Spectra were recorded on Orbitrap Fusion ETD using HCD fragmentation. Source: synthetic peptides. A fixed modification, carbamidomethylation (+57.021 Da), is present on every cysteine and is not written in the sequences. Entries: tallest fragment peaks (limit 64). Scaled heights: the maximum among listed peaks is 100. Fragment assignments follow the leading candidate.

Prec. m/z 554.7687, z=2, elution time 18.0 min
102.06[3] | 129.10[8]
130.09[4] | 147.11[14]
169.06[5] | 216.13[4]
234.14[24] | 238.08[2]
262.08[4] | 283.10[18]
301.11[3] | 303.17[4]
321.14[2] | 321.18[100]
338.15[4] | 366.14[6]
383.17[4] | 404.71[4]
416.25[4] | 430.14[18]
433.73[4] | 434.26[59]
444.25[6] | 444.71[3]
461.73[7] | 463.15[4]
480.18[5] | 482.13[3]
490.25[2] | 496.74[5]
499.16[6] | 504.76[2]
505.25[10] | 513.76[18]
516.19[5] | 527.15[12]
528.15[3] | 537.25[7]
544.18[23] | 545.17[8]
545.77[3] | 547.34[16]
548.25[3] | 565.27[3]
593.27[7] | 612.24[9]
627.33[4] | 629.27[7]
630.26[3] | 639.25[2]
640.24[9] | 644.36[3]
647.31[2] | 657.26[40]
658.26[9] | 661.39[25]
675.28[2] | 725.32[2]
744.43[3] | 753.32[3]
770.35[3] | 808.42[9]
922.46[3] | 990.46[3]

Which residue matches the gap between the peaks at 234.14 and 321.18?
The interval measures 87.04 and matches serine (S), residue mass 87.03.

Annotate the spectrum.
{"a1": 102.06, "y1-H2O": 129.10, "y1-NH3": 130.09, "y1": 147.11, "b2-H2O": 169.06, "y2-H2O": 216.13, "y2": 234.14, "internal NM[+15.9949]": 262.08, "b3-H2O": 283.10, "b3": 301.11, "y3-H2O": 303.17, "y3": 321.18, "y7++": 404.71, "y4-H2O": 416.25, "b4-H2O": 430.14, "y4": 434.26, "y8++": 461.73, "y9++": 490.25, "b5-H2O": 544.18, "b5-NH3": 545.17, "parent-H2O++": 545.77, "y5": 547.34, "y6-NH3": 644.36, "b6-H2O": 657.26, "b6-H2O 13C": 658.26, "y6": 661.39, "b6": 675.28, "y7-CH4SO": 744.43, "b7-H2O": 770.35, "y7": 808.42, "y8": 922.46}

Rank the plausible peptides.
EGNM[+15.9949]NIISSK
Confidence in the match: 99%
Next best: none in contention